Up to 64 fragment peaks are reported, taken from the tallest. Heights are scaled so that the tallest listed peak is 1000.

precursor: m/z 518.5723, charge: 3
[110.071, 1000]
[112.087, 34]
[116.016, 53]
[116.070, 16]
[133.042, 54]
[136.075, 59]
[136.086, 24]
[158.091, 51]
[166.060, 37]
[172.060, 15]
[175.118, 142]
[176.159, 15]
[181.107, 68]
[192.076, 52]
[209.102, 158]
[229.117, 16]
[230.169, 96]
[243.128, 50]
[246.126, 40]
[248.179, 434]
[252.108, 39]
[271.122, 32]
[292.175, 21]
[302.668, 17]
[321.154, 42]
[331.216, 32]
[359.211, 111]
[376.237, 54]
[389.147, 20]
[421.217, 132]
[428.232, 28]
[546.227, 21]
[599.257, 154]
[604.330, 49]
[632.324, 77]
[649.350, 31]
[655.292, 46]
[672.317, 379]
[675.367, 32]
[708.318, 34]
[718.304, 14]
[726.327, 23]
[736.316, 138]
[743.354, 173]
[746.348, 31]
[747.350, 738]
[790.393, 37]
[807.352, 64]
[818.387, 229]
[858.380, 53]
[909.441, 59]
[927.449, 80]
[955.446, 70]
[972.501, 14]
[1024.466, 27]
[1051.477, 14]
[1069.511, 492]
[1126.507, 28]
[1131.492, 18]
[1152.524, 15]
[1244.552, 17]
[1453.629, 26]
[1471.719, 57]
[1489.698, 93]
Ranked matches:
#1 [TMT6plex]-EC[Carbamidomethyl]LDAHNM[Oxidation]YR [0.99]
Modified residues: a TMT 6/10/11-plex tag on the N-terminus, carbamidomethylation on C2 and oxidation on M8 | Chemical formula: C61[13C]4H101N18[15N]O21S2 | Theoretical neutral mass: 1552.6965 Da | Precursor mass error: -0.9 ppm | Explained intensity: 69% | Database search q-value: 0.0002
Fragment annotation:
m/z 110.071: imm H
m/z 747.350: b(4)
m/z 672.317: y(5)-CH4SO
m/z 818.387: b(5)
m/z 743.354: y(6)-CH4SO
m/z 209.102: internal-AH
m/z 599.257: y(4)
m/z 175.118: y(1)
m/z 736.316: y(5)
m/z 421.217: y(3)-CH4SO
m/z 359.211: b(1)
m/z 230.169: intact tag
m/z 927.449: a(6)
m/z 632.324: b(3)
m/z 955.446: b(6)
m/z 181.107: internal-AH-CO
m/z 807.352: y(6)
m/z 136.075: imm Y
m/z 133.042: imm C(cam)
m/z 858.380: y(7)-CH4SO
m/z 158.091: y(1)-NH3
m/z 604.330: a(3)
m/z 321.154: y(2)-NH3
m/z 252.108: internal-HN
m/z 790.393: a(5)
m/z 112.087: imm R-NH3
m/z 331.216: a(1)
m/z 389.147: internal-C[Carbamidomethyl]LD
m/z 1131.492: y(9)-CH4SO
m/z 229.117: internal-LD
m/z 1152.524: b(8)-CH4SO
m/z 1051.477: b(7)-H2O

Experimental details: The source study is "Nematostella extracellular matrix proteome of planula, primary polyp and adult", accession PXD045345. Sampled organism(s): Nematostella vectensis. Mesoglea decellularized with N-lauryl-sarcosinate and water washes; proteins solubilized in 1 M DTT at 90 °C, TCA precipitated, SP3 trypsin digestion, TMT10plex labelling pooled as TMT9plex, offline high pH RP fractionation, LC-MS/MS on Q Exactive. Sample conditions: material: decellularized mesoglea (extracellular matrix). Digest: trypsin. Mass spectrometer used: Q Exactive.